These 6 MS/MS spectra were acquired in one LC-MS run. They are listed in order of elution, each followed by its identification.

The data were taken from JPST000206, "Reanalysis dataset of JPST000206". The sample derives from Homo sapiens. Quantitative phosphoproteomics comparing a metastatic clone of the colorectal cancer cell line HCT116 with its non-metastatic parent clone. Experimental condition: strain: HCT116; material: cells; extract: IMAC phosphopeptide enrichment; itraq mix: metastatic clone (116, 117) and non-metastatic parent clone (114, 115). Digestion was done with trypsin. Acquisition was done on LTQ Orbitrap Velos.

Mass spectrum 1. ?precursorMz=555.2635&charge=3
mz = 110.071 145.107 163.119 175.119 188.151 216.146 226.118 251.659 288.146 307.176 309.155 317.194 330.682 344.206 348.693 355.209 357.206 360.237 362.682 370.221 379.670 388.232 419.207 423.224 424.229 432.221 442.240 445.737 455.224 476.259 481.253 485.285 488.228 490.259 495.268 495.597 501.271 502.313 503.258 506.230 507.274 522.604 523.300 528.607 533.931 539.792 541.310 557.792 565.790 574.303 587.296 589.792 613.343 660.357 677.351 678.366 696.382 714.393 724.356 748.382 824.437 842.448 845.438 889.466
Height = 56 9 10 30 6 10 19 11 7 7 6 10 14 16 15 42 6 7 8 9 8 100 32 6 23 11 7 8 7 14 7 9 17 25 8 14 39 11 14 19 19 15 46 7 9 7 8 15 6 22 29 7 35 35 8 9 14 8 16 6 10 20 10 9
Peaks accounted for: 175.12 -> y1, 419.21 -> y3, 216.15 -> b1, 317.19 -> b2, 388.23 -> b3, 485.29 -> b4, 613.34 -> b5, 714.39 -> b6, 842.45 -> b7, 490.26 -> b8^2+, 539.79 -> b9^2+, 355.21 -> y3-64, 488.23 -> y4-98, 587.30 -> y5-98, 724.36 -> y6-98, 362.68 -> y6-98^2+, 589.79 -> y10-98^2+, 370.22 -> b3-18, 696.38 -> b6-18, 824.44 -> b7-18, 481.25 -> b8-18^2+, 574.30 -> b10-98^2+, 188.15 -> a1, 360.24 -> a3, 522.60 -> precursor-98^3+, 533.93 -> precursor-64^3+, 226.12 -> internal PQ, 455.22 -> internal PQTQ, 110.07 -> imm(H)
Possible peptides: {"[iTRAQ4plex]-ATAPQTQHVS[Phospho]PM[Oxidation]R": "99%"}
Chemical formula: C63[13C]3H111N21[15N]O24PS
Calculated mass: 1662.7671 Da
Matched intensity: 56%
Protein match: Elongation factor 1-delta (EEF1D, P29692)
Species: Homo sapiens

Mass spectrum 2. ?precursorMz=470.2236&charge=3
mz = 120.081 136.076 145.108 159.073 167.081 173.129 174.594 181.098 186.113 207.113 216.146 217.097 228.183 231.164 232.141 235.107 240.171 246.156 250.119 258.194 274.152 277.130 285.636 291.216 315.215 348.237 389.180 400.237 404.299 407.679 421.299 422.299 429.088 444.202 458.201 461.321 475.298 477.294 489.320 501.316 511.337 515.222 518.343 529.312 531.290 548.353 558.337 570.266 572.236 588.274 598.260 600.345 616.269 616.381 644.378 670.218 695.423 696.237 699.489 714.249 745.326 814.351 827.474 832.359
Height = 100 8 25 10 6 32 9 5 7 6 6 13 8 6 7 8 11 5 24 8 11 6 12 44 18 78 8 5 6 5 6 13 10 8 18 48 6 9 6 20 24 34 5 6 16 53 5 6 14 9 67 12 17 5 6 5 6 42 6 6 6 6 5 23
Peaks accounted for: 291.22 -> y1, 348.24 -> y2, 461.32 -> y3, 231.16 -> y3^2+, 548.35 -> y4, 695.42 -> y5, 274.15 -> b1, 389.18 -> b2, 714.25 -> b5, 458.20 -> b3-98, 515.22 -> b4-98, 616.27 -> b5-98, 696.24 -> b5-18, 246.16 -> a1, 207.11 -> internal FS-28, 217.10 -> internal FS-18, 235.11 -> internal FS, 120.08 -> imm(F), 145.11 -> cleaved tag
Possible peptides: {"[iTRAQ4plex]-EDS[Phospho]GTFSLGK[iTRAQ4plex]": "99%"}
Chemical formula: C52[13C]6H94N13[15N]2O23P
Calculated mass: 1407.6527 Da
Matched intensity: 51%
Protein match: Interferon-inducible double-stranded RNA-dependent protein kinase activator A (PRKRA, O75569)
Species: Homo sapiens

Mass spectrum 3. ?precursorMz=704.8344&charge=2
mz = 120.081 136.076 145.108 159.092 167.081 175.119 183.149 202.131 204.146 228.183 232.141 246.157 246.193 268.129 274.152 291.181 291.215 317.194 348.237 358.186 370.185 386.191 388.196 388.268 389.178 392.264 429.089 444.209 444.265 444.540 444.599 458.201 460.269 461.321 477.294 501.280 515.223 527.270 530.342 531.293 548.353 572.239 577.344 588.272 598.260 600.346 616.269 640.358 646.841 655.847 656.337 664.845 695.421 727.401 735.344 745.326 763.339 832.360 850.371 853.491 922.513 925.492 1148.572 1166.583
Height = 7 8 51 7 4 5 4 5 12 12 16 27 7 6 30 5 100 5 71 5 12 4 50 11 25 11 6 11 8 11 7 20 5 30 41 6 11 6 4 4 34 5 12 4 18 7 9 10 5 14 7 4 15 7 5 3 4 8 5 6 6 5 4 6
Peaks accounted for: 291.22 -> y1, 348.24 -> y2, 461.32 -> y3, 548.35 -> y4, 695.42 -> y5, 853.49 -> y7, 274.15 -> b1, 389.18 -> b2, 530.34 -> y4-18, 922.51 -> y8-98, 458.20 -> b3-98, 515.22 -> b4-98, 616.27 -> b5-98, 763.34 -> b6-98, 850.37 -> b7-98, 246.16 -> a1, 655.85 -> precursor-98^2+, 120.08 -> imm(F), 145.11 -> cleaved tag
Possible peptides: {"[iTRAQ4plex]-EDS[Phospho]GTFSLGK[iTRAQ4plex]": "98%"}
Chemical formula: C52[13C]6H94N13[15N]2O23P
Calculated mass: 1407.6527 Da
Matched intensity: 54%
Protein match: Interferon-inducible double-stranded RNA-dependent protein kinase activator A (PRKRA, O75569)
Species: Homo sapiens

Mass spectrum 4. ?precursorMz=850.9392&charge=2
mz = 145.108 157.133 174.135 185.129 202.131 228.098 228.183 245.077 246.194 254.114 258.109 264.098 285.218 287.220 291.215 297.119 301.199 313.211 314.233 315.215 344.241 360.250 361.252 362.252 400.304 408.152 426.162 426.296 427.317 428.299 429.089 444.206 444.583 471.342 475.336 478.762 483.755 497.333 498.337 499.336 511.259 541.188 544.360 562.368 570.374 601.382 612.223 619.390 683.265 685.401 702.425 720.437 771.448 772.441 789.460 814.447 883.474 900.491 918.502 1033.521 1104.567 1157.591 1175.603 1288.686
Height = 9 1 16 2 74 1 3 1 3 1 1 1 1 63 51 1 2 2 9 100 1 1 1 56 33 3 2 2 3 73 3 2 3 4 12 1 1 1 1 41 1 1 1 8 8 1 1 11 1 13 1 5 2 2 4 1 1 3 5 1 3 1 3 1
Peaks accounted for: 291.22 -> y1, 362.25 -> y2, 475.34 -> y3, 562.37 -> y4, 619.39 -> y5, 720.44 -> y6, 202.13 -> b1, 315.22 -> b2, 428.30 -> b3, 499.34 -> b4, 570.37 -> b5, 685.40 -> b6, 814.45 -> b7, 344.24 -> y2-18, 544.36 -> y4-18, 601.38 -> y5-18, 702.43 -> y6-18, 789.46 -> y7-98, 918.50 -> y8-98, 1033.52 -> y9-98, 1104.57 -> y10-98, 1175.60 -> y11-98, 1288.69 -> y12-98, 174.14 -> a1, 287.22 -> a2, 400.30 -> a3, 471.34 -> a4, 157.13 -> internal LA-28, 185.13 -> internal LA, 245.08 -> internal DE, 258.11 -> internal AAD, 145.11 -> cleaved tag
Possible peptides: {"[iTRAQ4plex]-GILAADES[Phospho]TGSIAK[iTRAQ4plex]": "98%"}
Chemical formula: C64[13C]6H122N17[15N]2O27P
Calculated mass: 1699.8637 Da
Matched intensity: 91%
Protein match: Fructose-bisphosphate aldolase A (ALDOA, P04075)
Species: Homo sapiens

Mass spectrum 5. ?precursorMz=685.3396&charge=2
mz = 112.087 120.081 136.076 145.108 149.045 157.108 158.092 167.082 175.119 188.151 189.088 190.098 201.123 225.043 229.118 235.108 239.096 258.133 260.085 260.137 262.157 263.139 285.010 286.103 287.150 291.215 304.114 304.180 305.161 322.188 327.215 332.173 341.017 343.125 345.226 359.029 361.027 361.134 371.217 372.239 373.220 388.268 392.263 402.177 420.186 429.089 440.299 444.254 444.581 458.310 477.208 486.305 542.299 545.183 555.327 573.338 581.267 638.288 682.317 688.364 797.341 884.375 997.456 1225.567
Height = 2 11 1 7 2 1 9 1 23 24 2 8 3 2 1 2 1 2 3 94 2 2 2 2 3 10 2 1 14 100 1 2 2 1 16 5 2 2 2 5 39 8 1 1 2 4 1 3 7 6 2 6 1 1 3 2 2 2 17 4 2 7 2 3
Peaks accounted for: 175.12 -> y1, 322.19 -> y2, 581.27 -> y5, 682.32 -> y6, 797.34 -> y7, 884.38 -> y8, 997.46 -> y9, 260.14 -> b1, 373.22 -> b2, 486.31 -> b3, 573.34 -> b4, 688.36 -> b5, 157.11 -> y1-18, 158.09 -> y1-17, 305.16 -> y2-17, 420.19 -> y3-17, 477.21 -> y4-17, 555.33 -> b4-18, 345.23 -> a2, 458.31 -> a3, 189.09 -> internal TS, 201.12 -> internal IS, 286.10 -> internal SDT-18, 304.11 -> internal SDT, 361.13 -> internal DTSG, 112.09 -> imm(R-17), 120.08 -> imm(F), 145.11 -> cleaved tag
Possible peptides: {"[iTRAQ4plex]-DIISDTSGDFR": "99%"}
Chemical formula: C55[13C]3H92N15[15N]O22
Calculated mass: 1368.6643 Da
Matched intensity: 75%

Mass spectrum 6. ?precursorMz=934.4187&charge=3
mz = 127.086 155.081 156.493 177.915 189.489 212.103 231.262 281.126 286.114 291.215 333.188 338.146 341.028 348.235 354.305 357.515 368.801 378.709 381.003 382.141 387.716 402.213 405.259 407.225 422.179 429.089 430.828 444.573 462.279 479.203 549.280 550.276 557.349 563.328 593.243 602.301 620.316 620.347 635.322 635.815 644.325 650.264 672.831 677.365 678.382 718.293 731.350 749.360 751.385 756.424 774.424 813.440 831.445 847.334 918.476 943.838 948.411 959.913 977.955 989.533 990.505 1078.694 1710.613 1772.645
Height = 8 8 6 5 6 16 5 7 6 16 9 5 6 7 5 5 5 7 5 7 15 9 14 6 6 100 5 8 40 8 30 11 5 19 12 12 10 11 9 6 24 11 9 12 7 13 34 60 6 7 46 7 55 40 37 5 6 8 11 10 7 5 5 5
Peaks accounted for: 291.22 -> y1, 348.24 -> y2, 405.26 -> y3, 462.28 -> y4, 563.33 -> y5, 620.35 -> y6, 677.37 -> y7, 774.42 -> y8, 387.72 -> y8^2+, 831.45 -> y9, 918.48 -> y10, 644.33 -> y15^2+, 672.83 -> y16^2+, 977.96 -> y26^2+, 333.19 -> b2, 718.29 -> b5, 847.33 -> b6, 378.71 -> y8-18^2+, 813.44 -> y9-18, 407.23 -> y9-18^2+, 635.32 -> y15-18^2+, 635.82 -> y15-17^2+, 402.21 -> b3-98, 549.28 -> b4-98, 620.32 -> b5-98, 749.36 -> b6-98, 127.09 -> internal PG-28, 155.08 -> internal PG, 212.10 -> internal PGG
Possible peptides: {"[iTRAQ4plex]-TSS[Phospho]FAEPGGGGGGGGGGPGGSASGPGGTGGGK[iTRAQ4plex]": "90%", "[iTRAQ4plex]-TS[Phospho]SFAEPGGGGGGGGGGPGGSASGPGGTGGGK[iTRAQ4plex]": "5%"}
Positional isomers that this scan does not fully resolve.
Chemical formula: C105[13C]6H174N35[15N]2O46P
Calculated mass: 2800.2293 Da
Matched intensity: 61%
Protein match: Glycogen synthase kinase-3 alpha (GSK3A, P49840)
Species: Homo sapiens